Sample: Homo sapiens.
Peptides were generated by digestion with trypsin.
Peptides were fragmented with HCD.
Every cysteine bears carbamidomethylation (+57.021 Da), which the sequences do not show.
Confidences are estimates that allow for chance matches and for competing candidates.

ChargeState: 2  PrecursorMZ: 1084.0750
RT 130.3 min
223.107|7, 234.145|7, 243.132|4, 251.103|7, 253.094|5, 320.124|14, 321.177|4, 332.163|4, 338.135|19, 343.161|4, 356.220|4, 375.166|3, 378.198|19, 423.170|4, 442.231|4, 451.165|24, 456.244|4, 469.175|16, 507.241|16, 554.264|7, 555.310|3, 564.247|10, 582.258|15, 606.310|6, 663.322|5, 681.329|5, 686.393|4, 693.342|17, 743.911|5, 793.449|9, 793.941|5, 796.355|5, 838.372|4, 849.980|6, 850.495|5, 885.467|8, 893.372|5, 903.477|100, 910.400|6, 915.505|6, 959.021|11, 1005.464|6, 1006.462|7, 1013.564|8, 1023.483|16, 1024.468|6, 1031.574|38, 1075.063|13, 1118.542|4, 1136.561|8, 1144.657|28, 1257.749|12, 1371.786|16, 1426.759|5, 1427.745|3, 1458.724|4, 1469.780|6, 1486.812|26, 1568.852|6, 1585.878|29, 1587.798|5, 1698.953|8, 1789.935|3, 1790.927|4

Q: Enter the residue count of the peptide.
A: Length: 20 residues.

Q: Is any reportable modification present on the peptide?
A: Yes. What should be reported: deamidation on N7.

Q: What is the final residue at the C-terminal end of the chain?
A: Lysine [K].

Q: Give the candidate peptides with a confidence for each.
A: {"SYSMIVN[Deamidated]NLLKPISVEGSSK": 0.99}

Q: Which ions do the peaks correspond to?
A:
- a(2), 223.107
- y(2), 234.145
- b(2), 251.103
- b(3)-H2O, 320.124
- y(3), 321.177
- SMI internal, 332.163
- b(3), 338.135
- N[Deamidated]NL internal, 343.161
- y(4), 378.198
- IVN[Deamidated]N internal, 442.231
- b(4)-H2O, 451.165
- N[Deamidated]NLL internal, 456.244
- b(4), 469.175
- y(5), 507.241
- a(5), 554.264
- b(5)-H2O, 564.247
- b(5), 582.258
- y(6), 606.310
- b(6)-H2O, 663.322
- b(6), 681.329
- y(13)++, 686.393
- y(7), 693.342
- y(14)++, 743.911
- y(15)++, 793.449
- b(7), 796.355
- y(16)++, 849.980
- y(9)-H2O, 885.467
- b(8)-NH3, 893.372
- y(9), 903.477
- b(8), 910.400
- y(17)++, 915.505
- y(18)++, 959.021
- b(9)-H2O, 1005.464
- b(9)-NH3, 1006.462
- y(10)-H2O, 1013.564
- b(9), 1023.483
- y(10), 1031.574
- prec-H2O++, 1075.063
- b(10), 1136.561
- y(11), 1144.657
- y(12), 1257.749
- y(13), 1371.786
- y(14)-NH3, 1469.780
- y(14), 1486.812
- y(15)-NH3, 1568.852
- y(15), 1585.878
- y(16), 1698.953
- b(16), 1789.935
- b(16) iso1, 1790.927